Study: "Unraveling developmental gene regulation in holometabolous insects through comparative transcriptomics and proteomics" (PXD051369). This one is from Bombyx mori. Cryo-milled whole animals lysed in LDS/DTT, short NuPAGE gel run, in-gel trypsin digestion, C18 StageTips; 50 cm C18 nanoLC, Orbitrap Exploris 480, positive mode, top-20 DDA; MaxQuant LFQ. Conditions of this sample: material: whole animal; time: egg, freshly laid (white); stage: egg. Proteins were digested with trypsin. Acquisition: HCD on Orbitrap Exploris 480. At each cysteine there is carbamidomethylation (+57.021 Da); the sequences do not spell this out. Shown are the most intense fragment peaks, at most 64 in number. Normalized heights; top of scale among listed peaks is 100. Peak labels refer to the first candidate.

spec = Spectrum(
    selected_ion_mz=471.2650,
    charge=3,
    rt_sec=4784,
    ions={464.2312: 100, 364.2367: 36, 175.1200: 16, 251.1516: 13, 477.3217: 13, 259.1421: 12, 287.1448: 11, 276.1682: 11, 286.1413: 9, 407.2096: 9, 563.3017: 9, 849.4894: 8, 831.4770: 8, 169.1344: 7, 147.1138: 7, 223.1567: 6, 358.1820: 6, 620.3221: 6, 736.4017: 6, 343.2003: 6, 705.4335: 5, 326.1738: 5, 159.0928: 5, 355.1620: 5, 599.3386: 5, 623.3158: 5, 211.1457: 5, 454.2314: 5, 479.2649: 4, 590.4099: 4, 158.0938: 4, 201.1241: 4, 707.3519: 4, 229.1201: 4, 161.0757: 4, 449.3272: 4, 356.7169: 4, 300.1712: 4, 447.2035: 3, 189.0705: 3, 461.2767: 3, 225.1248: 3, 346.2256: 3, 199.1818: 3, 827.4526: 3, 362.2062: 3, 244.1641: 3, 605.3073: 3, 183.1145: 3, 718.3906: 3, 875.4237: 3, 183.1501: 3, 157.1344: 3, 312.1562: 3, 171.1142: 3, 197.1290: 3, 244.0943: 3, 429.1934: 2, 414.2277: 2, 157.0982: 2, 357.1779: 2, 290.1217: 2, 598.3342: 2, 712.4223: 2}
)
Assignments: 175.12 [y1] | 276.17 [y2] | 407.21 [y3] | 464.23 [y4] | 563.30 [y5] | 620.32 [y6] | 707.35 [y7] | 364.24 [b3] | 477.32 [b4] | 590.41 [b5] | 705.43 [b6] | 849.49 [b8] | 158.09 [y1-NH3] | 259.14 [y2-NH3] | 447.20 [y4-NH3] | 346.23 [b3-H2O] | 831.48 [b8-H2O] | 199.18 [a2] | 449.33 [a4] | 157.10 [int. GV] | 161.08 [int. GM-CO] | 189.07 [int. GM] | 201.12 [int. ID-CO] | 223.16 [int. LH-CO] | 229.12 [int. ID] | 251.15 [int. LH] | 479.26 [int. HIID]
Best match: LLHIIDSGVGMTR, 0.98
Mods: none
Formula: C61H106N18O18S
Explained intensity: 67%
From protein: Endoplasmin-like protein (101743498, H9U396)
Location: 151-163
Protein's organism: Bombyx mori
Precursor neutral mass: 1410.773 Da
Order taken from the database: L1-H3